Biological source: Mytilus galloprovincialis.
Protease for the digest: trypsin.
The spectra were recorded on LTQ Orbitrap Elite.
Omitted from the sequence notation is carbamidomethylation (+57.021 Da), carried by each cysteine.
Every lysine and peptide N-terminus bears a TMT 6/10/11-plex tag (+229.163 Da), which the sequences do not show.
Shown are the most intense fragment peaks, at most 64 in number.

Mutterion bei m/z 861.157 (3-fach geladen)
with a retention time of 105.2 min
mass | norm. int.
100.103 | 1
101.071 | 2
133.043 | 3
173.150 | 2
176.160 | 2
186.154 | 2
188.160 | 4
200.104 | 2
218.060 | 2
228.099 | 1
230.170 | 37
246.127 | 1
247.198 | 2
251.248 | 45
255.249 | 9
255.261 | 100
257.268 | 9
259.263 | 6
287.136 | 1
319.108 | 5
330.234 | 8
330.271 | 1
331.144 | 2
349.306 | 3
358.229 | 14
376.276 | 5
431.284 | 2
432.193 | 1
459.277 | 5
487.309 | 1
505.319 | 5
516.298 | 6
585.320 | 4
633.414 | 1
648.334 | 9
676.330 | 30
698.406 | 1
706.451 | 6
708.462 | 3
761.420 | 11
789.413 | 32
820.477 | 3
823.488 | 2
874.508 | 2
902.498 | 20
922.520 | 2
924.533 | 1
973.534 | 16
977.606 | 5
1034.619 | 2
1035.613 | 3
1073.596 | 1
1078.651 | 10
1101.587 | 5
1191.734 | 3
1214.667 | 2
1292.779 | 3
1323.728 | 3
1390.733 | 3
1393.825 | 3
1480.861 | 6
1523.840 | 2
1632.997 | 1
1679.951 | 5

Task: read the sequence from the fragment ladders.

Precursor (3+) at m/z 861.157: neutral mass 2580.449 Da.

y series (read from the C-terminus; start 19.018, water plus a proton):
y1 376.276: +357.258 = K(+229.16)
y2 505.319: +129.043 = E
y4 977.606: +472.287 = maybe D + K(+229.16); order not shown
y5 1078.651: +101.045 = T
y6 1191.734: +113.083 = L/I
y7 1292.779: +101.045 = T
y8 1393.825: +101.046 = T
y9 1480.861: +87.036 = S
y11 1679.951: +199.090 = maybe A + Q; order not shown
From the end of the y ladder to the whole peptide (MH+): 901.51 = residues left unassigned

From a start of one proton (1.007), the b ions read from the N-terminal end:
b1 358.229: +357.222 = Q with the terminal +229.16
b2 459.277: +101.048 = T
b3 516.298: +57.021 = G
b4 676.330: +160.032 = C(+57.02)
b5 789.413: +113.083 = L/I
b6 902.498: +113.085 = L/I
b7 973.534: +71.036 = A
b8 1101.587: +128.053 = Q
b 1390.733: +289.146 = residues left unassigned

What the steps support is QTGCLLAQSTTLT(472.287 Da)EK; they leave the rest open. I and L are not distinguished.

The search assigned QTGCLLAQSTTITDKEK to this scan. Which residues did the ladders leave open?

472.287 = DK(+229.16) (calculated 472.285)
Calculated mass 2580.440 Da; observed 2580.449 Da.

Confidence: firm
Identified fragments:
ion	m/z
cleaved tag	230.17
b(5)	789.41
b(4)	676.33
b(6)	902.50
b(7)	973.53
b(1)	358.23
a(5)	761.42
y(5)	1078.65
a(4)	648.33
a(1)	330.23
b(3)	516.30
y(9)	1480.86
y(1)	376.28
b(8)	1101.59
y(11)	1679.95
y(4)	977.61
int(TGC)	319.11
b(2)	459.28
y(2)	505.32
C(cam) immonium	133.04
y(8)	1393.83
y(6)	1191.73
b(11)	1390.73
y(7)	1292.78
a(6)	874.51
a(2)	431.28
Q immonium	101.07
int(GCL)	331.14
y(2)-H2O	487.31
a(8)	1073.60
int(TGCL)	432.19
int(AQS)	287.14